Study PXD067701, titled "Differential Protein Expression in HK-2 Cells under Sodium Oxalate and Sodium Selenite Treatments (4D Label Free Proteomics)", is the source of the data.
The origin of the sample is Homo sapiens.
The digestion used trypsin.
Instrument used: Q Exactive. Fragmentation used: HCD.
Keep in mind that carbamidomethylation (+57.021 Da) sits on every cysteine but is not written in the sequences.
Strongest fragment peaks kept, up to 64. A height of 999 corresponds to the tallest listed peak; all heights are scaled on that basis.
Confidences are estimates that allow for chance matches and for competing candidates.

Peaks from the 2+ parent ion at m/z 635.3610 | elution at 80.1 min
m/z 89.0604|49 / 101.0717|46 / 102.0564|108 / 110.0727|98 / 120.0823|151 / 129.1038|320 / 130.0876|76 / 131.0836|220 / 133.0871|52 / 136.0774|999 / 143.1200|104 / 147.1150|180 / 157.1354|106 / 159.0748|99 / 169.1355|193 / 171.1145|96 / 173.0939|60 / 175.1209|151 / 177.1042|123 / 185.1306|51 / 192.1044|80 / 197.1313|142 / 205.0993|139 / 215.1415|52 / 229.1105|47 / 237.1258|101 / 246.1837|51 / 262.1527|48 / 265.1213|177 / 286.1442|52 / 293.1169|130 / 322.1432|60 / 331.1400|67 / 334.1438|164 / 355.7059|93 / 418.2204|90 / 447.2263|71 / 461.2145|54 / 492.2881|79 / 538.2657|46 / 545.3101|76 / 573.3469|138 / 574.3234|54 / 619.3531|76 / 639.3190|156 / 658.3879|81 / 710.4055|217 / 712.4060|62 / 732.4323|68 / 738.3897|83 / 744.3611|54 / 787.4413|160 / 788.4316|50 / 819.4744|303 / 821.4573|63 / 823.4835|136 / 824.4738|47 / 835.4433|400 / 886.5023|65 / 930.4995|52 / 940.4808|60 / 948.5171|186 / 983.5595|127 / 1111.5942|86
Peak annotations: 175.1209 [y1 +R], 573.3469 [y5], 710.4055 [y6 +H], 355.7059 [y6(2+)], 823.4835 [y7 +I], 205.0993 [b2 +GF], 334.1438 [b3 +E], 447.2263 [b4 +I], 177.1042 [a2], 102.0564 [imm E], 110.0727 [imm H], 120.0823 [imm F]
Call: GFEIIHGLLDR [high]
Mods: none
Formula: C58H92N16O16
Theoretical neutral mass: 1268.6877 Da
Bonds covered: 6 of 10
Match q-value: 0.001
From protein: Phenylalanine--tRNA ligase beta subunit (FARSB, Q9NSD9)
Protein positions: 507-517
Order not fixed by the main ion series: G1-F2, G7-D10